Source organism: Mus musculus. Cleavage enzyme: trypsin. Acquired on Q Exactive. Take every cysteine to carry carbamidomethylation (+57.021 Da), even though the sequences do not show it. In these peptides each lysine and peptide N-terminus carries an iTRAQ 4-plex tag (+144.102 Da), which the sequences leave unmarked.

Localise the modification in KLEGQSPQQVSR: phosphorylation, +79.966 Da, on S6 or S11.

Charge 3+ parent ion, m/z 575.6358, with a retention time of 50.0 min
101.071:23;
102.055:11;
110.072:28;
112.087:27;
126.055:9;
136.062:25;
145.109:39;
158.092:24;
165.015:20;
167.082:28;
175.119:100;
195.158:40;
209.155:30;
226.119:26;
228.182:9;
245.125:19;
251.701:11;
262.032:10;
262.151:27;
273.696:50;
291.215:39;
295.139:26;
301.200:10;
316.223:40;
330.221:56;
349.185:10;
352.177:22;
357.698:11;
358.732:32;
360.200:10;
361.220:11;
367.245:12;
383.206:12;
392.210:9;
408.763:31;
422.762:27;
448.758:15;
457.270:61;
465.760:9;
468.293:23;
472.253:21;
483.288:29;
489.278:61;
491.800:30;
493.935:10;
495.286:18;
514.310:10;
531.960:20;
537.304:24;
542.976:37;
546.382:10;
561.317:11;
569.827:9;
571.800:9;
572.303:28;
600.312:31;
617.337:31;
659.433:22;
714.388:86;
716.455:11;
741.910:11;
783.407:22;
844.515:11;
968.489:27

The peptide is KLEGQS(+79.97)PQQVSR; the site is S6. Evidence: y4 at 489.278, y5 at 617.337 and y6 at 714.388. Fits S6. Does not fit S11.

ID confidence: 99%
Ions assigned:
  175.119 y1
  714.388 y6
  457.270 b6-H3PO4^2
  489.278 y4
  330.221 b3^2
  145.109 tag ion
  542.976 precursor-H3PO4^3
  358.732 b4^2
  617.337 y5
  600.312 y5-NH3
  209.155 b1^2
  262.151 y2
  422.762 b5^2
  968.489 y9-H3PO4
  112.087 imm. R-NH3
  226.119 int(PQ)
  158.092 y1-NH3
  101.071 imm. Q
  659.433 b3
  783.407 y7-H3PO4
  472.253 y4-NH3
  245.125 y2-NH3
  102.055 imm. E
  361.220 y3
  844.515 b5
  357.698 y6^2
  716.455 b4
  349.185 y6-NH3^2
  569.827 b8-H3PO4^2
  392.210 y7-H3PO4^2